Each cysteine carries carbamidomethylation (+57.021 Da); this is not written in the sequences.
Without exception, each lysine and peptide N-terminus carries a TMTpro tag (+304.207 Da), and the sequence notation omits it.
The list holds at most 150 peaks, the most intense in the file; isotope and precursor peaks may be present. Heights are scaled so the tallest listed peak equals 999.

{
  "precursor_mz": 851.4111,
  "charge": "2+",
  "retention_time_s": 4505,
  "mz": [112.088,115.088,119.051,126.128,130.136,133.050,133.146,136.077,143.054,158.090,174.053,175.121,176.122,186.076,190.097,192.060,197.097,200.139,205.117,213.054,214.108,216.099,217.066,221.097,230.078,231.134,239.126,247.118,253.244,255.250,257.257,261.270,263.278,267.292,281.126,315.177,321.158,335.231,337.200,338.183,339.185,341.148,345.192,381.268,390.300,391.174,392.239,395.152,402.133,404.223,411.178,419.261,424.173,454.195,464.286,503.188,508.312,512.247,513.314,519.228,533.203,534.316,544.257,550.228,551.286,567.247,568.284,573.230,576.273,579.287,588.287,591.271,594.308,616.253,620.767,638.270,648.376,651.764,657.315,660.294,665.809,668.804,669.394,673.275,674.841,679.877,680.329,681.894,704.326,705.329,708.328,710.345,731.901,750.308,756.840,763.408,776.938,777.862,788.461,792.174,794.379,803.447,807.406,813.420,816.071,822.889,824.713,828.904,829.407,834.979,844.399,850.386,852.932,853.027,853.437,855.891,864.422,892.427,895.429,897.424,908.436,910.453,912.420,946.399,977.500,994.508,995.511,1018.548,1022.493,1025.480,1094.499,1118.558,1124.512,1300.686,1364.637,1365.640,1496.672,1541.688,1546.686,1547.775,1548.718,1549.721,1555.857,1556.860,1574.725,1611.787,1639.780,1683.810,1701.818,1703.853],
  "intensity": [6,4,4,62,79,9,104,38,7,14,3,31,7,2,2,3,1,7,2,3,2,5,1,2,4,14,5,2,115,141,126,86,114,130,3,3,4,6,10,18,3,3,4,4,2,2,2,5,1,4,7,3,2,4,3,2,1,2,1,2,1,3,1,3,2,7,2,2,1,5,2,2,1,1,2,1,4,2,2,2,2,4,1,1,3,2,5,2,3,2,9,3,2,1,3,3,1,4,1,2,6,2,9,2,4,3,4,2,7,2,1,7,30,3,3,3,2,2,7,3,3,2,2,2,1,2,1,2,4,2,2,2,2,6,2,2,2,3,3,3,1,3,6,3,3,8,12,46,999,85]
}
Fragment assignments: 175.121 y1, 338.183 y2, 567.247 y4, 680.329 y5, 794.379 y6, 895.429 y7, 994.508 y8, 419.261 b1, 579.287 b2, 708.328 b3, 807.406 b4, 908.436 b5, 1022.493 b6, 1364.637 b9, 158.090 y1-NH3, 321.158 y2-NH3, 550.228 y4-NH3, 1118.558 b7-NH3, 551.286 a2, 1701.818 prec, 112.088 Imm-R-NH3, 136.077 Imm-Y, 126.128 tag reporter, 130.136 tag reporter, 133.146 tag reporter, 176.122 y1 isotope, 339.185 y2 isotope, 995.511 y8 isotope, 1365.640 b9 isotope
First choice: NCEVTNLNDYR
Match probability: 60%
Measured neutral mass: 1700.808 Da

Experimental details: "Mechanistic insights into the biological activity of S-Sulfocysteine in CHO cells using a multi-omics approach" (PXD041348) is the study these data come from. Source organism: Cricetulus griseus. Sample details: run type: fraction series; strain: CHO-K1 GS; material: cells; extract: tryptic peptides, high pH reversed-phase fraction; fraction: fraction 1. Proteins were cut into peptides with trypsin. These spectra were measured on timsTOF Pro.